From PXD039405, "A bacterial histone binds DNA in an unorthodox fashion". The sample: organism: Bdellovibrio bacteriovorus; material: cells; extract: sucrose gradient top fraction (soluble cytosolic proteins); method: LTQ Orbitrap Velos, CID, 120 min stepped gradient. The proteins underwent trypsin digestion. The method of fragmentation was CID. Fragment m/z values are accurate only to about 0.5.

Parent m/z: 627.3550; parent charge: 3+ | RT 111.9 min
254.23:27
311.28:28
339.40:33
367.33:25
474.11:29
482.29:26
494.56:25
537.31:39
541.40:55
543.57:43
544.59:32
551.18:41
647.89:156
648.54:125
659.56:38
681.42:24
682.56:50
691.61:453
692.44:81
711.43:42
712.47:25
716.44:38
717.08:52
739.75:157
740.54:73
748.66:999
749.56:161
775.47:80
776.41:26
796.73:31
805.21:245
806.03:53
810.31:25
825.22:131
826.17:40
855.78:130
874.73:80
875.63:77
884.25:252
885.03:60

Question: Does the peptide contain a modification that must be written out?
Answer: Yes, list oxidation on M12.

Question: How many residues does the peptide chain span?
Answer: Its length is 18 residues.

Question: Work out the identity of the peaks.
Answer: 254.23 (b3-H2O); 367.33 (b4-H2O); 482.29 (b5-NH3); 541.40 (y5); 647.89 (y12++); 681.42 (b7-H2O); 691.61 (y13++); 739.75 (y14-H2O++ or y14-NH3++); 748.66 (y14++); 805.21 (y15++); 825.22 (b16++); 855.78 (y16++); 884.25 (y17++)

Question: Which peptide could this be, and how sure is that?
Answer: IGTLNSLGLHVM[Oxidation]SPIVGR
P(correct): 0.99

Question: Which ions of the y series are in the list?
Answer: y5, y12, y13, y14, y15, y16 and y17.

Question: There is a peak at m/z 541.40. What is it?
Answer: At m/z 541.40: y5, corresponding to the last 5 residues (PIVGR), charge 1+.